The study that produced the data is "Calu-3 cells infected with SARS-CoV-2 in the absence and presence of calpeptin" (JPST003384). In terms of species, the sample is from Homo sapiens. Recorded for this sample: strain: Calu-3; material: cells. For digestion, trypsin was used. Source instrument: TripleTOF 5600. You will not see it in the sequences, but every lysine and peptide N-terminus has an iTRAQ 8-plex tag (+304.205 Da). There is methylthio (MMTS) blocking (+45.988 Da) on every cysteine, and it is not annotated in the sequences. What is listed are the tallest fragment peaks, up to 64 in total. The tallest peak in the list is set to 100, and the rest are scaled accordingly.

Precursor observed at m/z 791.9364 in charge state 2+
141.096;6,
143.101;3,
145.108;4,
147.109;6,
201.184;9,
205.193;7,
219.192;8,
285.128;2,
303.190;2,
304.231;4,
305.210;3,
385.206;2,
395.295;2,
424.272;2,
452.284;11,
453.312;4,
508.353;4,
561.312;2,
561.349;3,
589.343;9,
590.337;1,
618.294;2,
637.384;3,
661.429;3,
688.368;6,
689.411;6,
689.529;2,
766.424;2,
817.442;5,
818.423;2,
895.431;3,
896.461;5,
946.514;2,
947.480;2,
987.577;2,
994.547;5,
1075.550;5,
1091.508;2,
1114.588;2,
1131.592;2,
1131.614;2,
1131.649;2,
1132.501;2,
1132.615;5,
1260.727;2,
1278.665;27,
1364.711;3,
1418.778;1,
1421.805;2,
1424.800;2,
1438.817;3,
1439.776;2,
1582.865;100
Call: FHVEEEGK, 0.98
PTMs: only the fixed ones
Molecular formula: C57[13C]14H111N17[15N]2O21
Calculated monoisotopic mass: 1581.8612 Da
Error: -1.9 ppm
Bond coverage: 5 of 7
Neutral mass: 1581.858 Da
Labelled peaks:
141.096;6 "unassigned",
143.101;3 "unassigned",
145.108;4 "unassigned",
147.109;6 "unassigned",
201.184;9 "unassigned",
205.193;7 "unassigned",
219.192;8 "unassigned",
285.128;2 "unassigned",
303.190;2 "unassigned",
304.231;4 "unassigned",
305.210;3 "unassigned",
385.206;2 "unassigned",
395.295;2 "unassigned",
424.272;2 "unassigned",
452.284;11 "b1",
453.312;4 "unassigned",
508.353;4 "unassigned",
561.312;2 "unassigned",
561.349;3 "a2",
589.343;9 "b2",
590.337;1 "unassigned",
618.294;2 "unassigned",
637.384;3 "y3",
661.429;3 "unassigned",
688.368;6 "unassigned",
689.411;6 "unassigned",
689.529;2 "unassigned",
766.424;2 "y4",
817.442;5 "b4",
818.423;2 "unassigned",
895.431;3 "unassigned",
896.461;5 "unassigned",
946.514;2 "unassigned",
947.480;2 "unassigned",
987.577;2 "unassigned",
994.547;5 "y6",
1075.550;5 "b6",
1091.508;2 "unassigned",
1114.588;2 "y7-NH3",
1131.592;2 "y7",
1131.614;2 "unassigned",
1131.649;2 "unassigned",
1132.501;2 "unassigned",
1132.615;5 "unassigned",
1260.727;2 "unassigned",
1278.665;27 "unassigned",
1364.711;3 "unassigned",
1418.778;1 "unassigned",
1421.805;2 "unassigned",
1424.800;2 "unassigned",
1438.817;3 "unassigned",
1439.776;2 "unassigned",
1582.865;100 "precursor"